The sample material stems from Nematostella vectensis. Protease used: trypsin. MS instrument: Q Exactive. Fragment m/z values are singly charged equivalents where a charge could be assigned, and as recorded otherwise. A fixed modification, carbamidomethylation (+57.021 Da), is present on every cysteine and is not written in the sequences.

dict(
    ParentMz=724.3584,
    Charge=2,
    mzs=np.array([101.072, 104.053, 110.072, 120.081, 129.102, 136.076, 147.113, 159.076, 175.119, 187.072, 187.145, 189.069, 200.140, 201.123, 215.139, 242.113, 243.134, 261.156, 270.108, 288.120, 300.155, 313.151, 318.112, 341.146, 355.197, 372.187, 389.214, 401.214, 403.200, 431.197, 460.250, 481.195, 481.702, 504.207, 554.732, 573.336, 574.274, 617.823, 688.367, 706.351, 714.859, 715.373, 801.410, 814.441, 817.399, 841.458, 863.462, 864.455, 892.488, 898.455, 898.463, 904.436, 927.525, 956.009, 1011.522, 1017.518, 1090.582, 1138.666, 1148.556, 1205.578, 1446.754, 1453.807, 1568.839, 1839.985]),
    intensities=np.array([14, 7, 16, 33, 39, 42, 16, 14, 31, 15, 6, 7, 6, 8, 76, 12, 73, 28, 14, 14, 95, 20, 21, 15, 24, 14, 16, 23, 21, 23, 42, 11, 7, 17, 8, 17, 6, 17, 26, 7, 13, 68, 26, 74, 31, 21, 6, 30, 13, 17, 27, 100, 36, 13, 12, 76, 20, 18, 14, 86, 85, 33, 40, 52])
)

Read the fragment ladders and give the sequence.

With a charge of 2+, the precursor at m/z 724.3584 amounts to 1446.702 Da as a neutral molecule.

y series, C-terminal residue first, counted from water plus a proton (19.018):
y1 147.113: +128.095 = K
y2 261.156: +114.043 = N
y3 389.214: +128.058 = Q
y4 460.250: +71.036 = A
y5 573.336: +113.086 = L/I
y6 688.367: +115.031 = D
y7 817.399: +129.032 = E
y8 904.436: +87.037 = S
y9 1017.518: +113.082 = L/I
y10 1148.556: +131.038 = M
y11 1205.578: +57.022 = G
From the last y ion to the intact peptide (MH+): 242.13 = a gap, perhaps E + L/I, or K + N

b series, read from the N-terminus, starting from a proton (1.007):
b2 243.134: +242.127 = a gap, perhaps E + L/I, or K + N
b3 300.155: +57.021 = G
b4 431.197: +131.042 = M

Combined: (242.127 Da)GMLSEDLAQNK. These steps give only the mass of each gap. Mass does not tell L from I, so L stands for either.

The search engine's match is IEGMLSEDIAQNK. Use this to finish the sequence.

IE weighs 242.127, for the gap of 242.127.
Whole peptide: calculated 1446.702 Da, measured 1446.702.

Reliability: 0.99
Identified fragments:
ion	m/z
y8+	904.436
b3+	300.155
y11+	1205.578
a2+	215.139
y9+	1017.518
b2+	243.134
y4+	460.250
y1-H2O+	129.102
y7+	817.399
y2+	261.156
y6+	688.367
b4+	431.197
a4+	403.200
int(EGM)	318.112
y5+	573.336
y1+	147.113
y3+	389.214
int(EG)	187.072
int(EG-CO)	159.076
y3-NH3+	372.187
imm. Q	101.072
y10+	1148.556
int(LS)	201.123
imm. M	104.053
int(GM)	189.069